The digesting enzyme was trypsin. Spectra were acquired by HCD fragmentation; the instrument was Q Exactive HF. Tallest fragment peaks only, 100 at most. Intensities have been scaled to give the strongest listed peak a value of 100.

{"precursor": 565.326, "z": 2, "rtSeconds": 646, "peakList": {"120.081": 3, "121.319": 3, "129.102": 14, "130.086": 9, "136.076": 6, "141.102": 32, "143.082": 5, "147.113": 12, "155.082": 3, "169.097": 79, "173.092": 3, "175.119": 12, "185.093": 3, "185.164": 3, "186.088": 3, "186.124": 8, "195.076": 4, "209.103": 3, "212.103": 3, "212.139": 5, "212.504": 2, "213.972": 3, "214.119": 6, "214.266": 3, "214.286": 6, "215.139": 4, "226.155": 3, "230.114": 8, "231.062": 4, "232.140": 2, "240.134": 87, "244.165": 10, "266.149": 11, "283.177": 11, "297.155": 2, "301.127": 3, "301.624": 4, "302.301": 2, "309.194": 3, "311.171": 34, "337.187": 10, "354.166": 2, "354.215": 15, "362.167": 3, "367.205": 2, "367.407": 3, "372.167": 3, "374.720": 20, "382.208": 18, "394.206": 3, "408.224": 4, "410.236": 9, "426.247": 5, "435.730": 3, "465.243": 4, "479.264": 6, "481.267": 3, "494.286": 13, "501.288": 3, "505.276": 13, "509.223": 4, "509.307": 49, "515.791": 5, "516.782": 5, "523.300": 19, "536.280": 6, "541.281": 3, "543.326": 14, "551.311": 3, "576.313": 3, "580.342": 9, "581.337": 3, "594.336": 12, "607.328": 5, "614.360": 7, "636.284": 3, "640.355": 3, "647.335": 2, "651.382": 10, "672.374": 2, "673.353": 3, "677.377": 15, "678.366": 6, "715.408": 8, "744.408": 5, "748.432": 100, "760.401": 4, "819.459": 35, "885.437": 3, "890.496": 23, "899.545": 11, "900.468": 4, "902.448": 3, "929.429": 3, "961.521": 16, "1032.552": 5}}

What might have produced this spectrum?
AAPAAPAAPPAPK
Confidence in the match: probable

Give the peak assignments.
ion	m/z
y1	147.113
y2	244.165
y5	509.307
y6	580.342
y7	651.382
y8	748.432
y8(2+)	374.720
y9	819.459
y9(2+)	410.236
y10	890.496
y11(2+)	494.286
b2	143.082
b3	240.134
b4	311.171
b5	382.208
b6	479.264
y1-18	129.102
y1-17	130.086
y2-18	226.155
a3	212.139
a4	283.177
a5	354.215
int AP-28	141.102
int AP	169.097
int APP	266.149
int PAAP	337.187
int PAAPA	408.224
int PAAPPA	505.276

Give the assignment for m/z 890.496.
Ion: y10. m/z: 890.496. Corresponds to the last 10 residues (AAPAAPPAPK), charge 1+.

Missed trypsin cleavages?
None present.

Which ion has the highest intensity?
The ion observed at m/z 748.432 is y8. It represents the last 8 residues (PAAPPAPK), charge 1+.